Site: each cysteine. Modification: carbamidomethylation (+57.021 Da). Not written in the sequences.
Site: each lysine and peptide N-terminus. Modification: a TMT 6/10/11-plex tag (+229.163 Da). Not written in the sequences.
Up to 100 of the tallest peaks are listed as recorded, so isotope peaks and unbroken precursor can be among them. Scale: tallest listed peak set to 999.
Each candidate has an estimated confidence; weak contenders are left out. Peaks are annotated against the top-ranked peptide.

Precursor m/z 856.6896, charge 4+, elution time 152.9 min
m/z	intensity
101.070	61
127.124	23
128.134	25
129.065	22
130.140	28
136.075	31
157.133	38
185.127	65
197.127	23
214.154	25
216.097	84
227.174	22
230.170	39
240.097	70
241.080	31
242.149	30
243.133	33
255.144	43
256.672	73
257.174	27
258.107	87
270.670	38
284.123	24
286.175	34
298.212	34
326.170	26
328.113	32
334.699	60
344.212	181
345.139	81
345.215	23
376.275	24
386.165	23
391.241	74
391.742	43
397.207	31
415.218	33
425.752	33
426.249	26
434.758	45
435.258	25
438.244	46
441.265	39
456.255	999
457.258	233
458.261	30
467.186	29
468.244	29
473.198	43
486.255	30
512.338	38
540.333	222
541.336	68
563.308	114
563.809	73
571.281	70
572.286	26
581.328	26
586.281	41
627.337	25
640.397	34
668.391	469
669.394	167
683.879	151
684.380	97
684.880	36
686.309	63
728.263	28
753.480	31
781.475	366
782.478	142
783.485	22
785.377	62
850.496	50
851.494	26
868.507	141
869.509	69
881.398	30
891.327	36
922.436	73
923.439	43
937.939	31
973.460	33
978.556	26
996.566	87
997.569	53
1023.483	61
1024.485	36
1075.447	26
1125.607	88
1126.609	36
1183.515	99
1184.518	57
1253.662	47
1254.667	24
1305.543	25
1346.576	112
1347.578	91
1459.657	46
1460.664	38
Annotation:
456.255: y4
571.281: y5 +D
686.309: y6 +D
785.377: y7 +V
922.436: y8 +H
1023.483: y9 +T
1183.515: y10 +C
1346.576: y11 +Y
1459.657: y12 +L
344.212: b1 +N
441.265: b2 +P
540.333: b3 +V
668.391: b4 +Q
781.475: b5 +I
868.507: b6 +S
996.566: b7 +Q
1125.607: b8 +E
1253.662: b9 +Q
255.144: y2-NH3
438.244: y4-H2O
850.496: b6-H2O
978.556: b7-H2O
512.338: a3
640.397: a4
753.480: a5
157.133: LA-CO internal
185.127: LA internal
197.127: PV internal
214.154: QI-CO internal
216.097: SQ internal
227.174: LL internal
240.097: QE-H2O internal
242.149: QI internal
243.133: LE internal
258.107: QE internal
286.175: TAL internal
298.212: LLA internal
328.113: DDP internal
345.139: SQE internal
386.165: QEQ internal
415.218: ALET internal
467.186: HVDD internal
473.198: SQEQ internal
101.070: Imm-Q
136.075: Imm-Y
230.170: tag ion
127.124: reporter ion
128.134: reporter ion
130.140: reporter ion
345.215: b1 isotope
457.258: y4 isotope
458.261: y4 2nd isotope
541.336: b3 isotope
572.286: y5 isotope
669.394: b4 isotope
782.478: b5 isotope
783.485: b5 2nd isotope
851.494: b6-H2O isotope
869.509: b6 isotope
923.439: y8 isotope
997.569: b7 isotope
1024.485: y9 isotope
1126.609: b8 isotope
1184.518: y10 isotope
1254.667: b9 isotope
1347.578: y11 isotope
1460.664: y12 isotope
Leading candidate: NPVQISQEQLLALETALYCTHVDDPSPR [0.99]
Precursor mass error: -1.5 ppm | Bond coverage: 18 of 27 | Protein: Carbonic anhydrase (CA12, A0ABI7ZJ38) | Taxon: Felis catus | Precursor neutral mass: 3422.729 Da | Residues the ladder does not order: L10-A16, P25-R28

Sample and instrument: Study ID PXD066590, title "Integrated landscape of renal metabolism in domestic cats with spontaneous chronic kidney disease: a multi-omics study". Sample: Felis catus. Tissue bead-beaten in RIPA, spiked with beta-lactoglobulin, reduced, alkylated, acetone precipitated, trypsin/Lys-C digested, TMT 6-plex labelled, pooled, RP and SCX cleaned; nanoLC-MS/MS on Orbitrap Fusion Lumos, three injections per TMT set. Sample details: material: kidney cortex. Protease for the digest: trypsin. Acquisition was done on Orbitrap Fusion Lumos.